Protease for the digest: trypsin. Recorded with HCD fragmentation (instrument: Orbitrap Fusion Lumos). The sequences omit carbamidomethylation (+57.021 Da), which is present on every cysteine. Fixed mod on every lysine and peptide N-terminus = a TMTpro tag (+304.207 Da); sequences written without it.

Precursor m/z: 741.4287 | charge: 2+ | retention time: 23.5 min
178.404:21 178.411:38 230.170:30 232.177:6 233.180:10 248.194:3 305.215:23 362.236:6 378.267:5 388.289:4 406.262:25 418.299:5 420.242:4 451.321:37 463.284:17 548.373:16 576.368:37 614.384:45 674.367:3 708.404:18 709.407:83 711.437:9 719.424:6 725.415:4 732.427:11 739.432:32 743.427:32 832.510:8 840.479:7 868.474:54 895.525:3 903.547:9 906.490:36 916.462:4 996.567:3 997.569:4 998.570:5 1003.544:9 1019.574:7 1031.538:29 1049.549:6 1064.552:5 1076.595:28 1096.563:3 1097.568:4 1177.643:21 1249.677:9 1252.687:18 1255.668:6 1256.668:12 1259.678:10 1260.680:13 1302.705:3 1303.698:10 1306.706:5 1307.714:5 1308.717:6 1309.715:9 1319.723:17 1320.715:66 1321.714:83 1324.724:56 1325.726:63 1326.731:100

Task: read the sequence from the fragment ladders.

Precursor m/z 741.4287, charge 2+, neutral mass 1480.843 Da.

y ions: C-terminus first, starting mass water plus a proton (19.018):
y1 451.321: +432.303 = K(+304.21)
y2 614.384: +163.063 = Y
y3 743.427: +129.043 = E
y4 906.490: +163.063 = Y
y5 1019.574: +113.084 = L/I
y6 1076.595: +57.021 = G
What remains between the final y ion and the whole peptide (MH+)? 405.26 = T with the terminal +304.21

In the b series, reading runs from the N-terminus and begins at a proton (1.007):
b1 406.262: +405.255 = T with the terminal +304.21
b2 463.284: +57.022 = G
b3 576.368: +113.084 = L/I
b4 739.432: +163.064 = Y
b5 868.474: +129.042 = E
b6 1031.538: +163.064 = Y
Remainder from the last b ion to MH+ minus water: 432.30 = K(+304.21)

TGLYEYK is the matched peptide, and its calculated mass is 1480.842 Da. The masses do not tell L from I, so that choice is not read from the ladders.

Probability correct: 0.99
Identified fragments:
868.47	b5
614.38	y2
576.37	b3
451.32	y1
906.49	y4
739.43	b4
743.43	y3
1031.54	b6
1076.60	y6
406.26	b1
305.22	intact tag
463.28	b2
548.37	a3
732.43	parent-H2O(2+)
1003.54	a6
711.44	a4
1019.57	y5
840.48	a5
378.27	a1
725.42	y3-H2O